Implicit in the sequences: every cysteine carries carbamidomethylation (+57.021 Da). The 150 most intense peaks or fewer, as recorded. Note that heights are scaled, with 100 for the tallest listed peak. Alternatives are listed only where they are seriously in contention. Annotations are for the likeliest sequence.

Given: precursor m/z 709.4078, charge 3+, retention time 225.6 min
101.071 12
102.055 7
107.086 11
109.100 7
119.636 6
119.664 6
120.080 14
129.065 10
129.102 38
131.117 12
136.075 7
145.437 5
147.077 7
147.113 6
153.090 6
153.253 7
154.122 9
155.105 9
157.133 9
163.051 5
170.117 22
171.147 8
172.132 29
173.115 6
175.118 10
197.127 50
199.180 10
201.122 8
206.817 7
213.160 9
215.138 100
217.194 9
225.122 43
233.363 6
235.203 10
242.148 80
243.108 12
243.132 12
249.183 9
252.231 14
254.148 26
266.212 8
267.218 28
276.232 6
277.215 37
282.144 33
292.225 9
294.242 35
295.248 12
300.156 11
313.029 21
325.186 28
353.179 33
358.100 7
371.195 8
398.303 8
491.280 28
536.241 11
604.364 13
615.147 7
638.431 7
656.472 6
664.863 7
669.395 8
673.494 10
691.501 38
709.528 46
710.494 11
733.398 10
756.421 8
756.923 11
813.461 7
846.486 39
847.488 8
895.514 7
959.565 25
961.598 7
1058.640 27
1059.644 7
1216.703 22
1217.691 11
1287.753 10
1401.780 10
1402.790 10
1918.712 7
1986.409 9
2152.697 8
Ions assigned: 147.11 y1 +K, 491.28 y4 +SKE, 604.36 y5 +L, 733.40 y6 +E, 846.49 y7 +L, 959.57 y8 +I, 1058.64 y9 +V, 1216.70 y11 +GT, 1287.75 y12 +A, 1401.78 y13 +N, 243.13 b2 +EI, 300.16 b3 +G, 371.20 b4 +A, 129.10 y1-H2O, 756.42 y14-H2O^2, 756.92 y14-NH3^2, 813.46 y15-NH3^2, 225.12 b2-H2O, 282.14 b3-H2O, 353.18 b4-H2O, 102.06 a1, 215.14 a2, 242.15 int(IGA), 243.11 int(NAG), 101.07 imm. Q, 847.49 y7 13C, 1059.64 y9 13C, 1402.79 y13 13C
Sequences that fit:
  EIGAILQNAGTVILELSKEK [99%]
PTMs: none
Molecular formula: C94H164N24O31
Matched intensity: 45%
Organism: Homo sapiens
Neutral mass: 2125.202 Da

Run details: Source species: Homo sapiens. Experimental condition: strain: primary human umbilical vein endothelial cells (HUVEC); material: cells; extract: nuclear protein fraction; treatment: untreated control; method: Q Exactive, data-dependent label-free. Protease: trypsin. Fragmentation was done with HCD.